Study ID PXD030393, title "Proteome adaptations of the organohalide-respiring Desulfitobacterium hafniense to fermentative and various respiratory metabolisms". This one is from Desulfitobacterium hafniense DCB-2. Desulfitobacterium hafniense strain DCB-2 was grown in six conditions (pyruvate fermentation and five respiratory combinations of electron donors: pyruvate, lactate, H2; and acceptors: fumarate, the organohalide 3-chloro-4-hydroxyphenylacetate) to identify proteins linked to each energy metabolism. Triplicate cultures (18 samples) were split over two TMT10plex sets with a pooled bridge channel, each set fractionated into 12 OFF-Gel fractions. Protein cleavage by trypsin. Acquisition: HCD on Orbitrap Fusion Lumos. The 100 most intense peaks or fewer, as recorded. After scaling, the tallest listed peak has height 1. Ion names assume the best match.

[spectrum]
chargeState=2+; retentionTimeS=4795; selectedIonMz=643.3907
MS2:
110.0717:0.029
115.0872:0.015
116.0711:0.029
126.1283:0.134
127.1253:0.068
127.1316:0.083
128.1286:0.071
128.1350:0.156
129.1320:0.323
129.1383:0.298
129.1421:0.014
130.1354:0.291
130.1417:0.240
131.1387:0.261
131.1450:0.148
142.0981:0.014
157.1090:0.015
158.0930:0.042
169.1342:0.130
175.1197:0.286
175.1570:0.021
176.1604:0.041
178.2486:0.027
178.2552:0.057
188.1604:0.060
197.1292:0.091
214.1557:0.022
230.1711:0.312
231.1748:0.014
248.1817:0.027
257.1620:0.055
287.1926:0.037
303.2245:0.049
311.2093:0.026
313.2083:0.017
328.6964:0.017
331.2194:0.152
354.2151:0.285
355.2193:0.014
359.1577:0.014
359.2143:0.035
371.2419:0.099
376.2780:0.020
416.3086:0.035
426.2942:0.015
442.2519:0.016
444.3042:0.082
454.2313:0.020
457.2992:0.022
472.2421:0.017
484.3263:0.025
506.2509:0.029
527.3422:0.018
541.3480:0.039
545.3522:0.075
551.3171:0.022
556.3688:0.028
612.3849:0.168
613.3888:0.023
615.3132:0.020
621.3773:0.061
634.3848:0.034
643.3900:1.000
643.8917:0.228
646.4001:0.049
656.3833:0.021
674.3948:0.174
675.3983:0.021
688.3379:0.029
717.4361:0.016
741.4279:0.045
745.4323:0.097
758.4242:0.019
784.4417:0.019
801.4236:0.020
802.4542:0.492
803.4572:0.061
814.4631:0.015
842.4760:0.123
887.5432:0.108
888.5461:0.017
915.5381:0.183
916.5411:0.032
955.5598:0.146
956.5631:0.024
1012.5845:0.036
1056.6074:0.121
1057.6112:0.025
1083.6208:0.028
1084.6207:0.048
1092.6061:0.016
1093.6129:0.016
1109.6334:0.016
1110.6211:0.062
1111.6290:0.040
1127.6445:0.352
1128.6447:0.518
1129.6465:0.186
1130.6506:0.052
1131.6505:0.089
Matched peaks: y1 +R = 175.12, y3 +PV = 371.24, y4 +L = 484.33, y5 +G = 541.35, y6 +A = 612.38, y7 +E = 741.43, y8 +T = 842.48, y9 +L = 955.56, b1 +[TMT6plex]-T = 331.22, b2 +L = 444.30, b3 +T = 545.35, b4 +E = 674.39, b5 +A = 745.43, b6 +G = 802.45, b7 +L = 915.54, b8 +P = 1012.58, y1-H2O = 157.11, y1-NH3 = 158.09, y2-NH3 = 257.16, y3-NH3 = 354.22, b2-H2O = 426.29, b3-H2O = 527.34, b4-H2O = 656.38, b6-H2O = 784.44, a1 = 303.22, a2 = 416.31, a4 = 646.40, a5 = 717.44, a7 = 887.54, p-H2O²⁺ = 634.38, p²⁺ = 643.39, PV-CO internal = 169.13, PV internal = 197.13, TEAG internal = 359.16, tag ion = 230.17, tag reporter = 126.13, tag reporter = 127.13, tag reporter = 127.13, tag reporter = 128.13, tag reporter = 128.14, tag reporter = 129.13, tag reporter = 129.14, tag reporter = 129.14, tag reporter = 130.14, tag reporter = 130.14, tag reporter = 131.14, tag reporter = 131.15, tag ion 13C = 231.17, y3-NH3 13C = 355.22, y6 13C = 613.39, p²⁺ 13C = 643.89, b4 13C = 675.40, b6 13C = 803.46, a7 13C = 888.55, b7 13C = 916.54, y9 13C = 956.56
Best candidate: [TMT6plex]-TLTEAGLPVR
Confidence: 99%
Molecular formula: C54[13C]4H101N14[15N]O17 | Precursor mass error: +5.0 ppm | Share of listed intensity explained: 75% | Bond coverage: 9 of 9 | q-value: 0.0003 | Species: Desulfitobacterium hafniense | Order not shown by the fragments: none